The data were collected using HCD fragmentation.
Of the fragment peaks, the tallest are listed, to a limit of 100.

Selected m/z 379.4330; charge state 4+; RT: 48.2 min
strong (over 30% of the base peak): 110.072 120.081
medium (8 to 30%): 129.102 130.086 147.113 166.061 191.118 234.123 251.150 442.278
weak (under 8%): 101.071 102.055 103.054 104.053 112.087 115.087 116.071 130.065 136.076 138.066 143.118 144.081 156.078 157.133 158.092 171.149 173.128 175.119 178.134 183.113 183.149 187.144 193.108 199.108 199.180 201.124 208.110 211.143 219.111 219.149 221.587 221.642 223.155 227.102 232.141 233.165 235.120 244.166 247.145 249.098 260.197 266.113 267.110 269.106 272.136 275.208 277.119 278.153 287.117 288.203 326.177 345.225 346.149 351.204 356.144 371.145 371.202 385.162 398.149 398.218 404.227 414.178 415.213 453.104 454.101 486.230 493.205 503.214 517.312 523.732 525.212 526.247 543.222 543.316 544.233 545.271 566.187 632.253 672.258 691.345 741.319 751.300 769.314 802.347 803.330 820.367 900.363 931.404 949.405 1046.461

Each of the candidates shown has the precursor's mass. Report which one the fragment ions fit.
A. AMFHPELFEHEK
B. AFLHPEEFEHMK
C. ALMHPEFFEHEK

Answer: B

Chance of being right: 99%
Fragment ions:
102.055 → immonium E
104.053 → immonium M
110.072 → immonium H
120.081 → immonium F
129.102 → y1-H2O
130.086 → y1-NH3
147.113 → y1
191.118 → a2
199.108 → int(PE-CO)
208.110 → y3 2+
219.111 → b2
223.155 → int(LH-CO)
227.102 → int(PE)
235.120 → int(HP)
249.098 → int(EH-H2O)
251.150 → int(LH)
267.110 → int(EH)
269.106 → int(HM)
277.119 → int(EF)
278.153 → y2
356.144 → int(PEE)
398.149 → int(EHM)
398.218 → int(FLH)
414.178 → int(FEH)
415.213 → y3
486.230 → b8 2+
493.205 → int(HPEE)
503.214 → int(PEEF)
523.732 → y8 2+
526.247 → y4-H2O
543.222 → int(EFEH)
632.253 → int(PEEFE)
769.314 → int(PEEFEH)
802.347 → y6-H2O
803.330 → y6-NH3
820.367 → y6
931.404 → y7-H2O
949.405 → y7
1046.461 → y8